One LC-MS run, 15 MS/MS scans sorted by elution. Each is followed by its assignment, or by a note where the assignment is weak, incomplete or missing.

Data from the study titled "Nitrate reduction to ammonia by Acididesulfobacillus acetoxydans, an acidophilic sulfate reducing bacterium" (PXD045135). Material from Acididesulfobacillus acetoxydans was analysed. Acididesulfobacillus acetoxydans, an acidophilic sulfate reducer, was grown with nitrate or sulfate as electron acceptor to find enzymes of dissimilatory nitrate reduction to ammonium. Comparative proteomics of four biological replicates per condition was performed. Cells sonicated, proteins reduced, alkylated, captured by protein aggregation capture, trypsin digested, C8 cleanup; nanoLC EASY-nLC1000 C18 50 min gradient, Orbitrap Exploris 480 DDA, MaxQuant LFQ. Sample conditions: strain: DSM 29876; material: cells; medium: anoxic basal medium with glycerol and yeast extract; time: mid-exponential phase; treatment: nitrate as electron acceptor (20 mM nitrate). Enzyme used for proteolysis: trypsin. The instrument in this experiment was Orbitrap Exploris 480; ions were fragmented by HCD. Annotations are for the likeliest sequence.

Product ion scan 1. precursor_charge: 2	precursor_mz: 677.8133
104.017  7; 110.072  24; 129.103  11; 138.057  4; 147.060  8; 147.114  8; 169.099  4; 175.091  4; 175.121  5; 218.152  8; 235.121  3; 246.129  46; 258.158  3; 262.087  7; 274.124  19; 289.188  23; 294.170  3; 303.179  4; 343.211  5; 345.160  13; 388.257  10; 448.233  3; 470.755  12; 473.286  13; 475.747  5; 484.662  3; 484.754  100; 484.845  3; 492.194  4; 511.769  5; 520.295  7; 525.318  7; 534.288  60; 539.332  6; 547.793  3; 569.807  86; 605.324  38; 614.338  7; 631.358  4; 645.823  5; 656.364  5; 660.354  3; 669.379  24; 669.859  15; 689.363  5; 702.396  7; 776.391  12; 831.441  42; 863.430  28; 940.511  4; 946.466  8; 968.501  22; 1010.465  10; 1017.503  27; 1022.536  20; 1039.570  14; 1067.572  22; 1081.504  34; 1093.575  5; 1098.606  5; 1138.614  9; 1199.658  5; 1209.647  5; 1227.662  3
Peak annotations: no ion series assigned
Potential peptides: unknown
Neutral mass: 1353.612 Da
A peptide near this m/z would explain some peaks: RTPLYAEHVAAK (2+), giving y(1)+ 147.11, b(2)+ 258.16, y(3)+ 289.19, y(4)+ 388.26, y(5)+ 525.32, b(5)+ 631.36, b(6)+ 702.40, b(7)+ 831.44, b(8)+ 968.50

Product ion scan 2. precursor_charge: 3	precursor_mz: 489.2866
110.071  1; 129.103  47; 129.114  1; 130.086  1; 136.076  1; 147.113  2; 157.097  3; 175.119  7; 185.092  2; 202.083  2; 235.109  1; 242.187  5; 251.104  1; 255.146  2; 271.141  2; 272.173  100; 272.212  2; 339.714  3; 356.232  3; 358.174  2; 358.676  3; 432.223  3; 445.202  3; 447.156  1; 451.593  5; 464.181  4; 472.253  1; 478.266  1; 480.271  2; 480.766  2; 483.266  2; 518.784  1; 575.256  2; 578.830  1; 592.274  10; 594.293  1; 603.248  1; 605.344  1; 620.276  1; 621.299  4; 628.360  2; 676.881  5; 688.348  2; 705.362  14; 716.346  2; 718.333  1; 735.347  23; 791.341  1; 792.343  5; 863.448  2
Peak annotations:
y(1)+ 147.11
y(10)++ 578.83
y(11)++ 628.36
y(12)++ 676.88
y(12)+++ 451.59
y(1)-H2O+ 129.10
y(1)-NH3+ 130.09
Imm-R 129.11
Potential peptides:
1. IPVDERAEKPALK 0.75
2. other 0.25
Neutral mass: 1464.838 Da
Further peaks fit a co-eluting peptide: IKNSFDPR (2+), giving y(1)+ 175.12, b(2)+ 242.19, y(2)+ 272.17, b(3)+ 356.23, y(5)+ 621.30, b(6)+ 705.36, y(6)+ 735.35

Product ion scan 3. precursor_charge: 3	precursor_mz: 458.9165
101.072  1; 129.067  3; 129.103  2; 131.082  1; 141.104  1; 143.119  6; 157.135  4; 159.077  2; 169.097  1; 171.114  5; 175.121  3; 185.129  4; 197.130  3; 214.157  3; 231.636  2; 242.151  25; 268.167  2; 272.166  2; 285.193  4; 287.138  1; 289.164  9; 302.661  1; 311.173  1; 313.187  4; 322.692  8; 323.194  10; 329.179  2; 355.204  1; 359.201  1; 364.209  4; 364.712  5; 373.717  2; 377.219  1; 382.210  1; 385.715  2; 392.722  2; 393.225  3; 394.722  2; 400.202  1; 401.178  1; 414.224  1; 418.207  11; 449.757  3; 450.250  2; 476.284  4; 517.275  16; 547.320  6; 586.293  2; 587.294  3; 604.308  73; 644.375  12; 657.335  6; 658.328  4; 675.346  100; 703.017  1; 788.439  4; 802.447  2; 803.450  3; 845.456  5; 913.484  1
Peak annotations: no ion series assigned
Potential peptides: no peptide assigned
Neutral mass: 1373.728 Da
A peptide near this m/z would explain some peaks: AGIASVENR (2+), giving b(2)+ 129.07, y(1)+ 175.12, b(3)+ 242.15, y(2)+ 289.16, b(4)+ 313.19, y(3)+ 418.21, y(4)+ 517.28, y(5)+ 604.31, y(6)+ 675.35

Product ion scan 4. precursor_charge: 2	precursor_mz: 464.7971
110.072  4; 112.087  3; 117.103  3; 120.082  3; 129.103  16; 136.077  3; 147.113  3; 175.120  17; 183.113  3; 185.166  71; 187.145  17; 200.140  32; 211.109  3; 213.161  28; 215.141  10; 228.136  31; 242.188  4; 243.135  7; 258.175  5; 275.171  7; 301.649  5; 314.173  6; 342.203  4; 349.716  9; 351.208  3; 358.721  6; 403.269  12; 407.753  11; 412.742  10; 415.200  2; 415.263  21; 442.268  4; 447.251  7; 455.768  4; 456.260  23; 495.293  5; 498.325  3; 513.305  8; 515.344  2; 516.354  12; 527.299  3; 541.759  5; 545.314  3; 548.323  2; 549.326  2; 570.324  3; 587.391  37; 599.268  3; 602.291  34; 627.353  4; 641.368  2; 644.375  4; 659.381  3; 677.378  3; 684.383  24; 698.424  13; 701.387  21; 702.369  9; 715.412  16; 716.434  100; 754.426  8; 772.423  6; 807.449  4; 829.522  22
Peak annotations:
y(1)+ 147.11
y(3)+ 275.17
y(4)+ 403.27
y(5)+ 516.35
y(6)+ 587.39
y(7)+ 716.43
y(7)++ 358.72
y(8)+ 829.52
y(8)++ 415.26
b(2)+ 213.16
b(3)+ 342.20
y(1)-H2O+ 129.10
y(7)-H2O+ 698.42
y(7)-H2O++ 349.72
a(2)+ 185.17
int(KA) 200.14
int(LE-CO) 215.14
int(LK) 242.19
int(LE) 243.14
int(LEA) 314.17
int(EALK) 442.27
Potential peptides:
1. VLEALKAGK 0.99
Modifications: none | Elemental formula: C42H77N11O12 | Monoisotopic mass: 927.5753 Da | Error: +4.7 ppm | Neutral mass: 927.580 Da

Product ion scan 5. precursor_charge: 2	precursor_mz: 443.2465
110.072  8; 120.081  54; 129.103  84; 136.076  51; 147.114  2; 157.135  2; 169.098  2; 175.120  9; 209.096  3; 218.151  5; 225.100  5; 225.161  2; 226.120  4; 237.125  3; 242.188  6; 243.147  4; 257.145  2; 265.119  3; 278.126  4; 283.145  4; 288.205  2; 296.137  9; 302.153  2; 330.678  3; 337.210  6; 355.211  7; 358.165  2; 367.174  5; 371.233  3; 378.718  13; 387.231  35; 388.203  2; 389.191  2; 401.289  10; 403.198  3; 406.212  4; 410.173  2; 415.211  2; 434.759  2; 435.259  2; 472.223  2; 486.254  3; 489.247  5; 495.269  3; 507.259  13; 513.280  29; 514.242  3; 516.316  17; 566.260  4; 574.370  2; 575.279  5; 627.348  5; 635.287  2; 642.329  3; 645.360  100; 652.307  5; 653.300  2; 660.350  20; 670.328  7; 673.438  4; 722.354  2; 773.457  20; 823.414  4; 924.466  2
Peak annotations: no ion series assigned
Potential peptides: none found
Neutral mass: 884.478 Da
A peptide near this m/z would explain some peaks: LKEDLIR (2+), giving y(1)+ 175.12, b(2)+ 242.19, y(2)+ 288.21, y(3)+ 401.29, b(4)+ 486.25, y(4)+ 516.32, y(5)+ 645.36, y(6)+ 773.46

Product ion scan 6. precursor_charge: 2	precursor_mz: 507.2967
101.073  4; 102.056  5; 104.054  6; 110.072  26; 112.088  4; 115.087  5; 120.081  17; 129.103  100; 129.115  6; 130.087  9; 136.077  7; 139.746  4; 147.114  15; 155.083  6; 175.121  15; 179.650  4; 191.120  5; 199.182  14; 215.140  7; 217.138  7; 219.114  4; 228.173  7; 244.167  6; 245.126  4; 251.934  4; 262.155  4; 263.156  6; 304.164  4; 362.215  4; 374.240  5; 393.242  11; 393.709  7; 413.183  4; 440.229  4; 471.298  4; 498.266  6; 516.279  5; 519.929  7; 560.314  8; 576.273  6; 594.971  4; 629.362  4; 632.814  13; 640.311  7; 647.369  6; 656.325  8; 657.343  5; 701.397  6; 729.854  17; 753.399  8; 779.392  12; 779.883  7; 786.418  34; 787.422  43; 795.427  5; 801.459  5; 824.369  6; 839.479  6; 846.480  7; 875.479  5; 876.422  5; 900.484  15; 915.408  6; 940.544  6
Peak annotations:
y(1)+ 147.11
y(4)+ 374.24
y(5)+ 560.31
y(7)+ 786.42
y(7)++ 393.71
b(2)+ 228.17
y(1)-H2O+ 129.10
y(1)-NH3+ 130.09
Imm-E 102.06
Potential peptides:
1. VKPEWLGGK 0.55
2. other 0.45
Neutral mass: 1012.579 Da

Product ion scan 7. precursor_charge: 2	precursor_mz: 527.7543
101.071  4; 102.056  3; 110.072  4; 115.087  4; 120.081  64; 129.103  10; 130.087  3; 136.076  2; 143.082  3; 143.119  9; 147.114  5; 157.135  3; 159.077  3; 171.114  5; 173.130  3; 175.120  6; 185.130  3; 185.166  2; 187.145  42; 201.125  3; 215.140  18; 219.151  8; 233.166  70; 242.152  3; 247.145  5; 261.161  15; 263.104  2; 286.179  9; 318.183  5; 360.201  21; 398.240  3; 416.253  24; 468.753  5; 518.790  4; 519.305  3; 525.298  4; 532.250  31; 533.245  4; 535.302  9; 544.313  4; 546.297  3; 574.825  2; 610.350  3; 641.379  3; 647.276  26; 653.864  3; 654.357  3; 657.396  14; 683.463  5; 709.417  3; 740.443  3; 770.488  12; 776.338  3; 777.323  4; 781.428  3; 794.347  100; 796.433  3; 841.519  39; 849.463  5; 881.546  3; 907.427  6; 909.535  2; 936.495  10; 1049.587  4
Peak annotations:
y(1)+ 175.12
y(3)+ 360.20
y(5)+ 532.25
y(6)+ 647.28
y(7)+ 794.35
y(8)+ 907.43
b(2)+ 261.16
y(7)-H2O+ 776.34
y(7)-NH3+ 777.32
a(2)+ 233.17
int(FD) 263.10
Imm-Q 101.07
Imm-F 120.08
Potential peptides:
1. FIFDGDGQR 0.99
Modifications: none | Elemental formula: C47H67N13O15 | Monoisotopic mass: 1053.4880 Da | Error: +5.8 ppm | Neutral mass: 1053.494 Da
Further peaks fit a co-eluting peptide: VFAVEPSASAVLSGKEPGPHK (4+), giving y(1)+ 147.11, b(2)+ 247.15, b(3)+ 318.18, y(5)+ 535.30, b(5)+ 546.30, y(8)+ 849.46, y(9)+ 936.50

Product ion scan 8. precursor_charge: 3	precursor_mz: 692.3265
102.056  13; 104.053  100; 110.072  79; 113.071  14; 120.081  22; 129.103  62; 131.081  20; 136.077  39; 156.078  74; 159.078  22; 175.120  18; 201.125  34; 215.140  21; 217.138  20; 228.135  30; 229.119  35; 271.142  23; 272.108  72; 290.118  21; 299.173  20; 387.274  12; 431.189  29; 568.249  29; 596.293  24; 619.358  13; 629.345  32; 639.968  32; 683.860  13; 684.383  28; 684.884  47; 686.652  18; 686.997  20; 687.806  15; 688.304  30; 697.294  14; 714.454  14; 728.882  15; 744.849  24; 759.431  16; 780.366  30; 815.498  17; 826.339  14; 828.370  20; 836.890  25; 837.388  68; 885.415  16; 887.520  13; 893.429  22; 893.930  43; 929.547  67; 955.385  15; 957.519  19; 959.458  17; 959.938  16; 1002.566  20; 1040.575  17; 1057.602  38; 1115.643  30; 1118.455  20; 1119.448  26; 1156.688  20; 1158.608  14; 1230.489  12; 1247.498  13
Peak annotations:
y(1)+ 156.08
y(4)+ 431.19
y(5)+ 568.25
y(6)+ 697.29
y(7)+ 826.34
y(8)+ 955.39
y(9)+ 1118.46
y(11)++ 687.81
y(14)++ 836.89
y(15)++ 893.43
b(2)+ 159.08
b(3)+ 290.12
b(9)+ 957.52
y(14)-NH3++ 828.37
b(3)-H2O+ 272.11
a(2)+ 131.08
p-NH3+++ 686.65
int(LNA) 299.17
Imm-E 102.06
Imm-M 104.05
Imm-H 110.07
Imm-Y 136.08
y(15)++ iso1 893.93
Potential peptides:
1. GTMLNALKQYEEEHSSTH 0.99
Modifications: none | Elemental formula: C87H135N25O32S | Monoisotopic mass: 2073.9426 Da | Error: +7.3 ppm | Neutral mass: 2073.958 Da
Further peaks fit a co-eluting peptide: EVVQNTDLVVLR (2+), giving y(1)+ 175.12, b(2)+ 229.12, y(3)+ 387.27, y(6)+ 714.45, y(7)+ 815.50, y(8)+ 929.55, y(9)+ 1057.60

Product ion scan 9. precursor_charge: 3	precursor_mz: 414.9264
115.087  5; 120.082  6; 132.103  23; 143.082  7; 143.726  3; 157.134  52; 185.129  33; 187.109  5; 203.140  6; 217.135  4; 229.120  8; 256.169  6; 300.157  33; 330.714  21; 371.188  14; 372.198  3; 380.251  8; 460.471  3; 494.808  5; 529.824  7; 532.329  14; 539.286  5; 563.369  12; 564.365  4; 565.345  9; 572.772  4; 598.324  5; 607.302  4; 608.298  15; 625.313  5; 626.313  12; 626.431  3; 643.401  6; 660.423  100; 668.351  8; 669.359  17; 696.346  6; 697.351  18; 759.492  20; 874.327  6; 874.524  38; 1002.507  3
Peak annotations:
y(4)+ 563.37
y(5)+ 660.42
y(5)++ 330.71
y(6)+ 759.49
y(6)++ 380.25
y(7)+ 874.52
y(9)++ 529.82
y(10)++ 565.35
b(2)+ 185.13
b(3)+ 256.17
y(5)-NH3+ 643.40
a(2)+ 157.13
int(AA-CO) 115.09
int(AA) 143.08
int(ID) 229.12
int(AID) 300.16
Imm-F 120.08
Potential peptides:
1. LAAIDVPFLRK 0.99
Modifications: none | Elemental formula: C59H99N15O14 | Monoisotopic mass: 1241.7496 Da | Error: +6.2 ppm | Neutral mass: 1241.757 Da

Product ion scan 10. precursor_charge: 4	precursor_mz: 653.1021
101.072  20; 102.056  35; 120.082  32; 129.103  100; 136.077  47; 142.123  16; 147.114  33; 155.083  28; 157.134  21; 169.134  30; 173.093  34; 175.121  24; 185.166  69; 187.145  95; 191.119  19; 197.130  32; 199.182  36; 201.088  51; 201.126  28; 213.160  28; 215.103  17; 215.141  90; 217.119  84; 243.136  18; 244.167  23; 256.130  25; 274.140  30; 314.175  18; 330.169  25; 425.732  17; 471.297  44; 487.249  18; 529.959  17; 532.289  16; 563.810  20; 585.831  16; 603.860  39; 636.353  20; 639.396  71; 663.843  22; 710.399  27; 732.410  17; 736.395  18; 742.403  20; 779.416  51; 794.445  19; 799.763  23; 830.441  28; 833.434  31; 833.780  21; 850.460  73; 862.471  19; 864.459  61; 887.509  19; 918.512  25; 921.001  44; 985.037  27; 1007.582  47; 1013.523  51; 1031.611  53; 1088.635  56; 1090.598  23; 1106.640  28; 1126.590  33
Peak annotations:
y(1)+ 147.11
y(5)+ 471.30
y(8)+ 779.42
y(9)+ 850.46
y(9)++ 425.73
y(10)+ 1013.52
y(11)+ 1126.59
y(11)++ 563.81
y(13)++ 663.84
b(2)+ 215.14
b(3)+ 330.17
b(11)++ 585.83
b(14)++ 742.40
y(1)-H2O+ 129.10
y(9)-NH3+ 833.43
b(2)-H2O+ 197.13
a(2)+ 187.15
int(LAE) 314.18
Imm-Q 101.07
Imm-E 102.06
Imm-Y 136.08
Potential peptides:
1. ITDVDAKTVVQLAELYAGNHPAGVK 0.90
Modifications: none | Elemental formula: C116H189N31O37 | Monoisotopic mass: 2608.3861 Da | Error: -2.6 ppm | Neutral mass: 2608.379 Da

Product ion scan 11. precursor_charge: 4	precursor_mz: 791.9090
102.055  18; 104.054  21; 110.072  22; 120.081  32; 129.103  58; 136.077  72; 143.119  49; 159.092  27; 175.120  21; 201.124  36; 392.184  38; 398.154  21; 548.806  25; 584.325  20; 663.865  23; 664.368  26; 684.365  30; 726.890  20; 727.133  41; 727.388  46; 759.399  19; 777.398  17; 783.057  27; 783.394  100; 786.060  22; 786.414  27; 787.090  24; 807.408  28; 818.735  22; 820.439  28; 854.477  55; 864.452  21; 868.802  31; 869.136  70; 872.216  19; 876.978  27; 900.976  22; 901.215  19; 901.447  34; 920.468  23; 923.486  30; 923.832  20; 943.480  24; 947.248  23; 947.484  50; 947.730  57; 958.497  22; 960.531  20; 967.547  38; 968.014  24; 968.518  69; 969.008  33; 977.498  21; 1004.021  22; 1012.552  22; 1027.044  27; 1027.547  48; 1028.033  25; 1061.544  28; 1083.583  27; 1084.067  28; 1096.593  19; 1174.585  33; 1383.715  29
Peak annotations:
y(1)+ 175.12
y(10)++ 663.87
y(13)++ 820.44
y(14)++ 876.98
y(17)++ 1027.04
y(18)++ 1083.58
y(22)+++ 868.80
b(3)+ 398.15
Imm-E 102.06
Imm-M 104.05
Imm-H 110.07
Imm-F 120.08
Imm-Y 136.08
y(10)++ iso1 664.37
y(22)+++ iso1 869.14
y(17)++ iso1 1027.55
Potential peptides:
1. MEHYPQNVLGDKLSPELRETLQTYFR 0.90
Modifications: none | Elemental formula: C141H218N38O43S | Monoisotopic mass: 3163.5761 Da | Error: +9.7 ppm | Neutral mass: 3163.607 Da

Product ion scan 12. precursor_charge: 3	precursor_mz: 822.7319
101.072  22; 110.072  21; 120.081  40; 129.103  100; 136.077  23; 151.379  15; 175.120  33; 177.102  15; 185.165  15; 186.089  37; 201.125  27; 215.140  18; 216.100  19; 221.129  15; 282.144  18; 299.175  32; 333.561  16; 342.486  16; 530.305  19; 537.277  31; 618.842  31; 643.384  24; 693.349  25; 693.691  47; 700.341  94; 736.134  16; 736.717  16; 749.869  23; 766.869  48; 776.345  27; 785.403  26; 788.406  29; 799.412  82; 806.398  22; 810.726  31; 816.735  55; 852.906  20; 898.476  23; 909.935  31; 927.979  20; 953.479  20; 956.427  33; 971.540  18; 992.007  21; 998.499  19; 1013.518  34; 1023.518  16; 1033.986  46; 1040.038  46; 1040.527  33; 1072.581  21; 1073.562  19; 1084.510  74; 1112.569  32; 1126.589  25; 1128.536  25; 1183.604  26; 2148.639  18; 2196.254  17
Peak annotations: no ion series assigned
Potential peptides: not identified
Neutral mass: 2465.174 Da

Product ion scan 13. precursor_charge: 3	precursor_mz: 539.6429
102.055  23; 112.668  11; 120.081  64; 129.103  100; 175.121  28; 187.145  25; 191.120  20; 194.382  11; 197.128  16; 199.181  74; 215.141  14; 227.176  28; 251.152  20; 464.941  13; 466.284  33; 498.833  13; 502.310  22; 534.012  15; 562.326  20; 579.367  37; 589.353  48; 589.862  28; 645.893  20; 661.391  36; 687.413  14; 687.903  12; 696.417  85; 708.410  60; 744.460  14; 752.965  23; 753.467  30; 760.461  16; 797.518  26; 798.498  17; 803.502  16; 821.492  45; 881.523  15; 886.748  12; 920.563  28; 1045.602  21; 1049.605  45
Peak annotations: no ion series assigned
Potential peptides: unidentified
Neutral mass: 1615.907 Da

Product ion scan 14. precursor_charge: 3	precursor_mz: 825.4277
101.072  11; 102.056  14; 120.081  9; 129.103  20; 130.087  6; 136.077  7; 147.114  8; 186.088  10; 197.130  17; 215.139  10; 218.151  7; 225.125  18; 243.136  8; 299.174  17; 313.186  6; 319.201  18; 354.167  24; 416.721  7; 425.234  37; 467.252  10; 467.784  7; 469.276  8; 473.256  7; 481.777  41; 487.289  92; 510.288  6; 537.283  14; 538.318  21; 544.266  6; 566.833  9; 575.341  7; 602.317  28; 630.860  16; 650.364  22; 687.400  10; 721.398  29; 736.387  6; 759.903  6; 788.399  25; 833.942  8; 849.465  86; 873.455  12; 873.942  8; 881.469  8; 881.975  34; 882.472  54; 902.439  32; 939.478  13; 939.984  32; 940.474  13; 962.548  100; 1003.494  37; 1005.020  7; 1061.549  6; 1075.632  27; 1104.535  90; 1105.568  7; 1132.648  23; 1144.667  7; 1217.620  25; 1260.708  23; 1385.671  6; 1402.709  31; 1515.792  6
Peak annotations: no ion series assigned
Potential peptides: unidentified
Neutral mass: 2473.261 Da

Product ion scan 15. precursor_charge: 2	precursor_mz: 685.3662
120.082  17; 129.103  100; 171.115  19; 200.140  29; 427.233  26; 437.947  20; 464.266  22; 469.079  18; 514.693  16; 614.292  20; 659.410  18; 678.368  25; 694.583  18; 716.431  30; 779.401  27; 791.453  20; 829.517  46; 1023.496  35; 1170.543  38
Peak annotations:
y(6)+ 678.37
y(7)+ 791.45
Imm-F 120.08
Potential peptides:
1. RHGMPLFLDGAR 0.60
2. other 0.40
Neutral mass: 1368.718 Da
Further peaks fit a co-eluting peptide: LGANAILGVSLAAAK (2+), giving b(2)+ 171.12, b(5)+ 427.23, y(7)+ 659.41, y(8)+ 716.43, y(9)+ 829.52